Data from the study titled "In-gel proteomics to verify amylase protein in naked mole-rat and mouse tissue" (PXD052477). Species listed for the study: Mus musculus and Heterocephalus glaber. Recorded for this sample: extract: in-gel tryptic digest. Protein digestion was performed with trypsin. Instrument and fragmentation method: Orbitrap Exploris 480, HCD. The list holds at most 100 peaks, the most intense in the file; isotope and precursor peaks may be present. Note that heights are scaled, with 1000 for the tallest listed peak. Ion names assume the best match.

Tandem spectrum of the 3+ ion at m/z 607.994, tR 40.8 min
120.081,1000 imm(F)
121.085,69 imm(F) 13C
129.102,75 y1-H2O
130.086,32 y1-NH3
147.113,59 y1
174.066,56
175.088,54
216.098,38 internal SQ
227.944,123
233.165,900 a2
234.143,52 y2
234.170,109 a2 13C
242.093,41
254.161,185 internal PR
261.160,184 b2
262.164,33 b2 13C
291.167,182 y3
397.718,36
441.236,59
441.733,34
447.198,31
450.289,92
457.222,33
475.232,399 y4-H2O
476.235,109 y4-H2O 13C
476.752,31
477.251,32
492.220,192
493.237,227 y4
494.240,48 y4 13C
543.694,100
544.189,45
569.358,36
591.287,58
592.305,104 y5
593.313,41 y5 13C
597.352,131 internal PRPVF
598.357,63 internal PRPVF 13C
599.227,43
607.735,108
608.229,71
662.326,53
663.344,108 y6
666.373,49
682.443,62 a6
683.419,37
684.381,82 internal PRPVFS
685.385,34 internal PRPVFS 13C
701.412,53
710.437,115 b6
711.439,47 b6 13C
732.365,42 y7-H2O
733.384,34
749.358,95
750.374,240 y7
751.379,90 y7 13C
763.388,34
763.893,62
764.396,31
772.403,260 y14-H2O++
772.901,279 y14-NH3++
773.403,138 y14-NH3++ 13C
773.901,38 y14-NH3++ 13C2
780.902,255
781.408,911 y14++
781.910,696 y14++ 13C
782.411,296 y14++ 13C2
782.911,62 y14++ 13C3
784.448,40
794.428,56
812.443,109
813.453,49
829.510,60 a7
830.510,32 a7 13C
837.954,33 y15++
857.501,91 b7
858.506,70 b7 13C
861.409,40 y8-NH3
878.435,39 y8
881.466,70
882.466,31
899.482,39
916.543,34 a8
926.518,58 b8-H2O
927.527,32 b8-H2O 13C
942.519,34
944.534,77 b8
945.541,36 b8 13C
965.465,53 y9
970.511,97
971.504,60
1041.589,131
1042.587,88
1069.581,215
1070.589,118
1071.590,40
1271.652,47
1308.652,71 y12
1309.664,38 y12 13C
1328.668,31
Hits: {"FLPRPVFSQSAVW(ox)GSK": "more likely than not"}